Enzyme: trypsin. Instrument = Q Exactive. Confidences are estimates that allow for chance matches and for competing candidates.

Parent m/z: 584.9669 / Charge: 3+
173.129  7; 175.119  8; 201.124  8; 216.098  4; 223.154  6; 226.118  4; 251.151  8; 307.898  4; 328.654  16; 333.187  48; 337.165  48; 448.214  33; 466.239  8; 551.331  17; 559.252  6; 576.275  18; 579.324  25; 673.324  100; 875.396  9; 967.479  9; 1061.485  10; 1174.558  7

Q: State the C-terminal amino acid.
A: R = arginine.

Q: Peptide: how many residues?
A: A total of 16 residues.

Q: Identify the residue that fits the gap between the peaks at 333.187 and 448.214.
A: Measured gap 115.027 versus residue mass 115.027: a match to aspartate (D).

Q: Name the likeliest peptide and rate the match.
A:
* ISQIHLSVSDPQDGTR: firm

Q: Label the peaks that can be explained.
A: 673.324: y6+, 337.165: y6++, 333.187: y3+, 448.214: y4+, 579.324: b5+, 576.275: y5+, 551.331: a5+, 328.654: y6-NH3++, 1061.485: y10+, 875.396: y8+, 201.124: b2+, 251.151: IH internal, 175.119: y1+, 466.239: SQIH internal, 173.129: a2+, 1174.558: y11+, 223.154: IH-CO internal, 559.252: y5-NH3+, 216.098: y4-NH3++, 226.118: PQ internal

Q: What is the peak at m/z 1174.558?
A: For m/z 1174.558, the assignment is y11+: the last 11 residues (LSVSDPQDGTR), charge 1+.